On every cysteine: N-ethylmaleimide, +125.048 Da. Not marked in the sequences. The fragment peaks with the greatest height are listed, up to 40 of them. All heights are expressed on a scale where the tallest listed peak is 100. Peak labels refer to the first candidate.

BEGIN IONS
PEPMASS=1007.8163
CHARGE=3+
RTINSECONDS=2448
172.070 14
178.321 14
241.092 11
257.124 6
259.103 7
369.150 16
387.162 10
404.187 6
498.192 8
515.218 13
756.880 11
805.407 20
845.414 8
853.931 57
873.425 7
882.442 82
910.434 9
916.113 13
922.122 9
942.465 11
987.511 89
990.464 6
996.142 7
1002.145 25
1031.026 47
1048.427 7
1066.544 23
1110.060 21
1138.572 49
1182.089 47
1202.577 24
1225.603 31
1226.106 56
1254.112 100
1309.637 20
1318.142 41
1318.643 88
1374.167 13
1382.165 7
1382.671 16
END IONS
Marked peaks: y9+ 845.41 | y10+ 942.47 | y12+ 1202.58 | y15++ 756.88 | y16++ 805.41 | y17++ 853.93 | y18++ 882.44 | y20++ 987.51 | y21++ 1031.03 | y22++ 1066.54 | y23++ 1110.06 | y24++ 1138.57 | y25++ 1182.09 | y26++ 1225.60 | y27++ 1254.11 | y28++ 1318.14 | y29++ 1382.17 | b2+ 172.07 | b3+ 259.10 | b4+ 387.16 | b5+ 515.22 | b12+ 1048.43 | b20++ 910.43 | y28-NH3++ 1309.64 | b3-H2O+ 241.09 | b4-H2O+ 369.15 | b5-NH3+ 498.19 | p-NH3+++ 1002.15 | QQ internal 257.12 | y26++ M+1 1226.11 | y28++ M+1 1318.64 | y29++ M+1 1382.67
Call: NGSQQGSSGSASPIGPPPGRPYPSSGPPSASR
Assignment confidence: 99%
Molecular formula: C126H197N41O46
Error: -2.2 ppm
Intensity explained: 93%
Bonds covered: 18 of 31

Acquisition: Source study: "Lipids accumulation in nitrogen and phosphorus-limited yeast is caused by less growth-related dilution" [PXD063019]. The study's record names Yarrowia lipolytica and Rhodotorula toruloides. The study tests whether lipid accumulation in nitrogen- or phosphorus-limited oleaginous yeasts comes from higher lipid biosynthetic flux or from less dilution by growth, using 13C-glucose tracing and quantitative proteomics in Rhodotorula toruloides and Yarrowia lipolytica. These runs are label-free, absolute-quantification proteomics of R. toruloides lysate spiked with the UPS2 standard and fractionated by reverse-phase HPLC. Sample details: strain: IFO0880; material: cells; method: label-free data-dependent acquisition, Orbitrap Fusion Lumos. Digestion enzyme: trypsin. Tandem mass spectra were obtained by HCD.